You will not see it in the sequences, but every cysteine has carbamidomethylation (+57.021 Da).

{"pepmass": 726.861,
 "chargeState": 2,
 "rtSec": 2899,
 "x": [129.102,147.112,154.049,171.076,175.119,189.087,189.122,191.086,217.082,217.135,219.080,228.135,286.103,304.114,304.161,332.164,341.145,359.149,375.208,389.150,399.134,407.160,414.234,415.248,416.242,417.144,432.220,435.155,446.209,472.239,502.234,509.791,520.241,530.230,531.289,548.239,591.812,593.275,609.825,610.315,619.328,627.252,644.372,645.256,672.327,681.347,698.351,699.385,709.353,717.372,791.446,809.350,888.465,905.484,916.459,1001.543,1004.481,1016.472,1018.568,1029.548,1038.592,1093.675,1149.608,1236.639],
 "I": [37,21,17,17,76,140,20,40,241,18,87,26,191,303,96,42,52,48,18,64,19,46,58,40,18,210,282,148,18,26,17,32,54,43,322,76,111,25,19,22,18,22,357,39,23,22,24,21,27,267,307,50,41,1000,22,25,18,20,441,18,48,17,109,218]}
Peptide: SESMINFLVQER - 0.99
PTMs: none; Formula: C62H101N17O21S; Monoisotopic mass: 1451.7079 Da; Cleavages seen: 10 of 11; Order taken from the database: S1-E2
Annotation:
175.119 y1+
189.087 a2+
191.086 internal SM-CO
217.082 b2+
219.080 internal SM
228.135 internal IN
286.103 b3-H2O+
304.114 b3+
304.161 y2+
332.164 internal SMI
407.160 a4+
417.144 b4-H2O+
432.220 y3+
435.155 b4+
446.209 internal SMIN
509.791 y8++
520.241 a5+
530.230 b5-H2O+
531.289 y4+
548.239 b5+
610.315 y10-NH3++
644.372 y5+
645.256 b6-NH3+
791.446 y6+
809.350 b7+
888.465 y7-NH3+
905.484 y7+
1001.543 y8-NH3+
1004.481 b9-NH3+
1018.568 y8+
1149.608 y9+
1236.639 y10+

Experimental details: The sample: run type: standard. Fragmented using HCD. The peptides are synthetic standards.